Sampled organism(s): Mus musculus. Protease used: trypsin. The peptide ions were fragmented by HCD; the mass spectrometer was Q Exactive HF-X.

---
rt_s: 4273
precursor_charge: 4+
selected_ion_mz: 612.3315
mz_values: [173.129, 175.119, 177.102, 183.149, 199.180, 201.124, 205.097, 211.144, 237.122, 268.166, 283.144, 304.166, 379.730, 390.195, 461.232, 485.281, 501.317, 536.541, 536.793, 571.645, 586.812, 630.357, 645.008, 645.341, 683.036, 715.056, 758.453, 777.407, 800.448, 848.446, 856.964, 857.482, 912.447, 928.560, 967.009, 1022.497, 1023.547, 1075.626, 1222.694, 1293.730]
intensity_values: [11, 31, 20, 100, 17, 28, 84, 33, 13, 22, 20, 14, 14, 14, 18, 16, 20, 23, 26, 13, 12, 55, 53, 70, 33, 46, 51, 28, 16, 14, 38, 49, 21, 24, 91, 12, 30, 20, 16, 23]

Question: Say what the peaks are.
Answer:
175.12: y1
177.10: a2
183.15: internal PL-CO
205.10: b2
211.14: internal PL
268.17: internal PLG
304.17: b3
379.73: y6(2+)
501.32: y4
536.54: y20(4+)
536.79: y20(4+)+i
571.65: y16(3+)
630.36: y5
645.01: y18(3+)
645.34: y18(3+)+i
715.06: y20(3+)
758.45: y6
856.96: y16(2+)
928.56: y8
967.01: y18(2+)
1023.55: y19(2+)
1075.63: y9
1222.69: y10
1293.73: y11

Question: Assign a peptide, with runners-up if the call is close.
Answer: FGVPLGYGGPHAAFFAVKENLVR
Estimated confidence: firm